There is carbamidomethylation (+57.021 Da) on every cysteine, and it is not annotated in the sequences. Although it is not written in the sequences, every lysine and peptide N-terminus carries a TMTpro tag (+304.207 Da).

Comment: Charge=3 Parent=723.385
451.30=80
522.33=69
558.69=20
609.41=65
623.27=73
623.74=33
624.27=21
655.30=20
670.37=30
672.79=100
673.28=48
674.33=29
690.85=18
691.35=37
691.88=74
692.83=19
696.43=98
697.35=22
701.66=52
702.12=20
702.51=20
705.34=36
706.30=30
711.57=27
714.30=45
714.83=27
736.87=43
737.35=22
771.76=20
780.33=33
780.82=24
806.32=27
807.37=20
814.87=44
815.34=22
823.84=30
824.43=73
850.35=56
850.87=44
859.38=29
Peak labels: 451.30 y1, 522.33 y2, 609.41 y3, 696.43 y4, 824.43 y5, 670.37 b3, 558.69 b8 2+, 623.27 b9 2+, 672.79 b10 2+, 736.87 b11 2+, 780.33 b12 2+, 823.84 b13 2+, 859.38 b14 2+, 697.35 y4 iso1
Candidates, best first:
  HEVSSSGQEVQSSAK | near certain, 99%
PTMs: only the fixed ones; Formula: C78[13C]14H152N22[15N]4O33; Matched intensity: 48%; Bond coverage: 8 of 14; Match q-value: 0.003; Protein match: Keratin, type I cytoskeletal 9 (KRT9, P35527); Residues: 354-368; Protein's organism: Homo sapiens

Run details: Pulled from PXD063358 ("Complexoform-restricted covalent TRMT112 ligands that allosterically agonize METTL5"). The sample material stems from Homo sapiens. Digest: trypsin. Fragmentation = CID. The fragment scans are low resolution (about ±0.5 m/z).